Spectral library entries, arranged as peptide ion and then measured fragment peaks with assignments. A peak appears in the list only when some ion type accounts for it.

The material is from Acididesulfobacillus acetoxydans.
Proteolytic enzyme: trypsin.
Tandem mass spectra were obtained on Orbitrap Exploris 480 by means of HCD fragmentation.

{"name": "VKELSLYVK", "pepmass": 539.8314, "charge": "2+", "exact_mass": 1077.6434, "mz_values": [129.103,136.077,490.299,147.114,722.449,833.479,609.364,228.173,979.593,130.087], "intensity_values": [100.00,28.54,26.56,20.40,11.21,10.20,8.94,8.01,6.82,6.67], "assignment": ["y1-H2O","immonium Y","y8++","y1","y6","b7","y5","b2","y8","y1-NH3"]}
Match confidence: 0.99

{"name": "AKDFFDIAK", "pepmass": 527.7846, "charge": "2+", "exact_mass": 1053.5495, "mz_values": [129.103,855.431,525.201,147.114,740.403,200.141,492.268,218.151,331.236,593.330,410.174,130.087,315.169,724.336,837.425,446.265,120.081,183.114,483.753], "intensity_values": [100.00,52.59,15.05,13.37,12.87,11.88,11.70,9.72,8.85,8.59,6.28,6.04,5.91,4.87,4.32,3.94,3.66,3.35,3.11], "assignment": ["y1-H2O","y7","internal DFFD","y1","y6","b2","y8++","y2","y3","y5","internal DFF","y1-NH3","b3","b6","b7","y4","immonium F","b2-NH3","y8-NH3++"]}
Match confidence: 0.99